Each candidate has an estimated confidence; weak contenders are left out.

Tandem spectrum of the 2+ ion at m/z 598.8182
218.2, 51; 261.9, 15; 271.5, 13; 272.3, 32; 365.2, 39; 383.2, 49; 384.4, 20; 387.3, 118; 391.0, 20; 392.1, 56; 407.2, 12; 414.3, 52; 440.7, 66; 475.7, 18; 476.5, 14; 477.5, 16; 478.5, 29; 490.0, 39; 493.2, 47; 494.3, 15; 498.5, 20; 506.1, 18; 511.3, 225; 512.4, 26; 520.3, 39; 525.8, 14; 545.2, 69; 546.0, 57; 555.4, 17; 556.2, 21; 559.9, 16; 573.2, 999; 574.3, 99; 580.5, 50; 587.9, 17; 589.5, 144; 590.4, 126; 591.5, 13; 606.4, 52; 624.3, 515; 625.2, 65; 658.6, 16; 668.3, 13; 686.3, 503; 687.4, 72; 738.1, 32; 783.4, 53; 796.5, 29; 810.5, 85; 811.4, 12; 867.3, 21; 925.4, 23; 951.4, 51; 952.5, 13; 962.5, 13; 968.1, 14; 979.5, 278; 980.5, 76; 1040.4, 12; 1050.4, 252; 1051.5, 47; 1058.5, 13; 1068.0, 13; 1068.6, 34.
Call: RDDADLPPVAK (99%)
PTMs: none
Precursor error: +1.8 ppm
Explained intensity: 78%
Bonds covered: 7 of 10
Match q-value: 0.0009
Protein match: OSJNBb0067G11.11 protein (Os04g0270200, A0A0P0W829)
Position in protein: 97-107
Order taken from the database: R1-D2, A4-D5, P8-V9
Labelled peaks: 218.2 y2+ | 272.3 b2+ | 387.3 b3+ | 414.3 y4+ | 511.3 y5+ | 512.4 y5+ 13C | 545.2 a5+ | 556.2 b5-NH3+ | 573.2 b5+ | 574.3 b5+ 13C | 589.5 precursor-H2O++ | 606.4 y6-H2O+ | 624.3 y6+ | 625.2 y6+ 13C | 686.3 b6+ | 687.4 b6+ 13C | 783.4 b7+ | 810.5 y8+ | 811.4 y8+ 13C | 925.4 y9+ | 951.4 a9+ | 979.5 b9+ | 980.5 b9+ 13C | 1050.4 b10+ | 1051.5 b10+ 13C

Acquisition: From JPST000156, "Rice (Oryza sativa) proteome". Derived from Oryza sativa. Proteins were proteolysed with trypsin. The instrument used was LTQ Orbitrap. Fragment masses are of low resolution, good to about 0.5 m/z.